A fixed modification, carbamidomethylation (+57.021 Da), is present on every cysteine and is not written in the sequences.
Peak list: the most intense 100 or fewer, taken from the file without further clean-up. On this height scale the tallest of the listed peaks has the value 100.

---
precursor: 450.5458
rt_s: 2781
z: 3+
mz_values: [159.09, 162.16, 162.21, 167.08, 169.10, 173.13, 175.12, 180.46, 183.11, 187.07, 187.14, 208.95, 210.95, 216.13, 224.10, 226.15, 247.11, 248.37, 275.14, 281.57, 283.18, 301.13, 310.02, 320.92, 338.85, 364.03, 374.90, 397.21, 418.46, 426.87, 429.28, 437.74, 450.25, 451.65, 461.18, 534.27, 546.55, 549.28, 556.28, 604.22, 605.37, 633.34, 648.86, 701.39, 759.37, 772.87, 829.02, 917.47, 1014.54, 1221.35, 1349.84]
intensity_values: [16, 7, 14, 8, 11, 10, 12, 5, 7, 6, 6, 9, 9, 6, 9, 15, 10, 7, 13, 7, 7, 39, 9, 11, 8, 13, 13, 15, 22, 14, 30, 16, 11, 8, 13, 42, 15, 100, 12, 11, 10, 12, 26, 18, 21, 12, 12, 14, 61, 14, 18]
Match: APS[Phospho]PGNIVHYSK (0.99)
Calculated mass: 1348.6177 Da
Matched intensity: 23%
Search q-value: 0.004
Residues the ladder does not order: G5-N6, Y10-K12
Identified fragments:
- 169.10: b2
- 216.13: y2-H2O
- 397.21: y3
- 426.87: y11+++
- 534.27: y4
- 604.22: b6
- 633.34: y5
- 917.47: y8
- 1014.54: y9

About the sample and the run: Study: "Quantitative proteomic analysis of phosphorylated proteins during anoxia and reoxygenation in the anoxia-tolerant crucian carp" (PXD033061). Sample organism: Carassius carassius. Sample conditions: material: brain; extract: phosphopeptides (TiO2 enrichment). Protease: trypsin. Note that the instrument was Q Exactive.